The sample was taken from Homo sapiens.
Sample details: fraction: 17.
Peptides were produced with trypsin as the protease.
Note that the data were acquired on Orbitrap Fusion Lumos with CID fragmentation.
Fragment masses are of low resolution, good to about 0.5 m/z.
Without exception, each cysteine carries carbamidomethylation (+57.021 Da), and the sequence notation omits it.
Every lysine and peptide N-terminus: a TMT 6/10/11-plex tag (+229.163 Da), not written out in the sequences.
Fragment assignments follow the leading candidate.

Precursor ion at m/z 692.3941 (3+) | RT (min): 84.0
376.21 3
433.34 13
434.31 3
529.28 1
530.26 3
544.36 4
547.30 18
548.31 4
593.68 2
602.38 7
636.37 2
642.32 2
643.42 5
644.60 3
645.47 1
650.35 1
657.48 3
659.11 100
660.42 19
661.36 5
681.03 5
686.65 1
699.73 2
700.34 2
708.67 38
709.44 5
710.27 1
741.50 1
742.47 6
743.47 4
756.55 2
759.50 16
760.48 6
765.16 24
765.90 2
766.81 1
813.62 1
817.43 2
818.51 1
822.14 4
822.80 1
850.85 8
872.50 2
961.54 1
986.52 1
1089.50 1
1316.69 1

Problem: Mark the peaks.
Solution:
- 376.21: y1
- 433.34: y2
- 547.30: y3
- 660.42: y4
- 759.50: y5
- 872.50: y6
- 544.36: b3
- 657.48: b4
- 817.43: b5
- 961.54: b7
- 602.38: b9^2
- 1316.69: b10
- 659.11: b10^2
- 708.67: b11^2
- 765.16: b12^2
- 822.14: b13^2
- 530.26: y3-17
- 642.32: y4-18
- 643.42: y4-17
- 742.47: y5-17
- 434.31: y2+i
- 548.31: y3+i
- 661.36: y4+i
- 760.48: y5+i
- 818.51: b5+i

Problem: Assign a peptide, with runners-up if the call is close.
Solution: QSVLCGSQNIVLNGK (confidence 0.99)

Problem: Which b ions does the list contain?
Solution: b3, b4, b5, b7, b9, b10, b11, b12 and b13.

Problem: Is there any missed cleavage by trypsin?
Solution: None.

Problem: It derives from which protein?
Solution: Dynactin subunit 5 (DCTN5, Q9BTE1), residues 25 to 39.